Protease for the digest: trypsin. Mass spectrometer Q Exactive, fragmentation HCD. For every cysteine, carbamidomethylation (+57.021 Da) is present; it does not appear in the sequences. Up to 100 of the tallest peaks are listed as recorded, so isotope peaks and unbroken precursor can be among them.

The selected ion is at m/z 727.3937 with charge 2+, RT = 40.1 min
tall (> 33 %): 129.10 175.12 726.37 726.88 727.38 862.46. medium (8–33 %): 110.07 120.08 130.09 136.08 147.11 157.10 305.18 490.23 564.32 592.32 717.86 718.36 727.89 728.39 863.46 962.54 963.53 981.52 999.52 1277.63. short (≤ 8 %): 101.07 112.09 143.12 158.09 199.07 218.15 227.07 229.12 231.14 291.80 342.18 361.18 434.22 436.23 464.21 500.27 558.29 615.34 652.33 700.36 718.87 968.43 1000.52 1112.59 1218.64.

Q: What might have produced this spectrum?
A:
- GVGQIHPIFAESAK (prob. 99%)

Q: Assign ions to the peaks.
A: y8 at 862.46, a2 at 129.10, b6 at 592.32, b2 at 157.10, y1 at 147.11, y1-NH3 at 130.09, immonium H at 110.07, y9 at 999.52, y8 iso1 at 863.46, y3 at 305.18, immonium F at 120.08, y9-H2O at 981.52, y10 at 1112.59, y2 at 218.15, internal-PIFAE at 558.29, immonium Q at 101.07, y6 at 652.33, internal-GQIH at 436.23, b12-H2O at 1218.64, y9²⁺ at 500.27, b4 at 342.18, y4 at 434.22

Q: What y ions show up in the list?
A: y1, y2, y3, y4, y6, y8, y9 and y10.

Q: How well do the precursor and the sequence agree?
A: The computed m/z is 727.3935; the error is therefore +0.2 ppm.

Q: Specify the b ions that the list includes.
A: b2, b4 and b6.